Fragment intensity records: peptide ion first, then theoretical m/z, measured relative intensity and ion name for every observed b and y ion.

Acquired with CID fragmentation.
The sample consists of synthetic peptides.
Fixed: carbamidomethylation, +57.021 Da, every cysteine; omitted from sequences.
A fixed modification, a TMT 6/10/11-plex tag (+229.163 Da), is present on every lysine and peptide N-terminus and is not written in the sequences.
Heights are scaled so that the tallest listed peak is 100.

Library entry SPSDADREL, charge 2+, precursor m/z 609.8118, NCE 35
261.145 1 y2
266.640 12 y4++
302.158 2 y5++
317.202 30 b1
403.188 1 y7++
414.255 4 b2
417.246 70 y3
451.714 5 y8++
479.743 42 b7++
501.287 11 b3
532.273 9 y4
544.265 45 b8++
603.310 100 y5
616.314 69 b4
687.351 12 b5
718.337 2 y6
802.378 66 b6
805.369 4 y7
902.421 43 y8
958.479 1 b7

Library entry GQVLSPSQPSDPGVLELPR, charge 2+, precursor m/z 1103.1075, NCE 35
385.256 2 y3
415.250 5 b2
514.298 7 y4
627.403 12 b4
714.435 15 b5
880.525 100 y8
898.520 2 b7
1026.578 11 b8
1179.637 7 y11
1307.695 2 y12
1325.690 63 b11
1491.780 12 y14
1578.833 8 b14
1691.917 3 b15
1820.959 1 b16

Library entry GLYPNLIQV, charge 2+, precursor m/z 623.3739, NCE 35
246.145 26 y2
359.229 7 y3
400.276 2 b2
472.313 2 y4
563.339 23 b3
586.356 2 y5
683.409 13 y6
774.435 8 b5
887.519 49 b6
1000.603 100 b7

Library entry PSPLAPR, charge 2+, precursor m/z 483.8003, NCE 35
175.119 18 y1
228.650 3 y4++
272.172 12 y2
343.209 6 y3
414.255 35 b2
456.293 62 y4
511.308 3 b3
553.346 26 y5
624.392 29 b4
640.378 9 y6
695.429 100 b5
792.482 15 b6

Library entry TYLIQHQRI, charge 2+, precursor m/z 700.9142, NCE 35
288.203 3 y2
331.218 15 b1
397.735 1 y6++
416.262 10 y3
493.287 8 b6++
494.281 25 b2
535.809 8 y8++
553.320 24 y4
557.316 21 b7++
607.365 42 b3
635.367 100 b8++
681.379 32 y5
720.449 33 b4
794.463 31 y6
848.508 46 b5
907.547 24 y7
985.567 17 b6
1070.611 34 y8
1113.625 8 b7

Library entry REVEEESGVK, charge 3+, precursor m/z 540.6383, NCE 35
258.161 1 b2++
307.695 5 b3++
372.216 29 b4++
374.724 2 y5++
376.276 34 y1
436.737 28 b5++
439.245 1 y6++
475.344 14 y2
501.259 47 b6++
503.766 3 y7++
515.314 5 b2
532.366 100 y3
544.775 2 b7++
553.301 1 y8++
573.285 12 b8++
614.382 2 b3
617.822 2 y9++
619.398 34 y4
622.820 13 b9++
743.425 2 b4
748.440 11 y5
872.468 3 b5
877.483 4 y6
1001.510 4 b6
1088.542 2 b7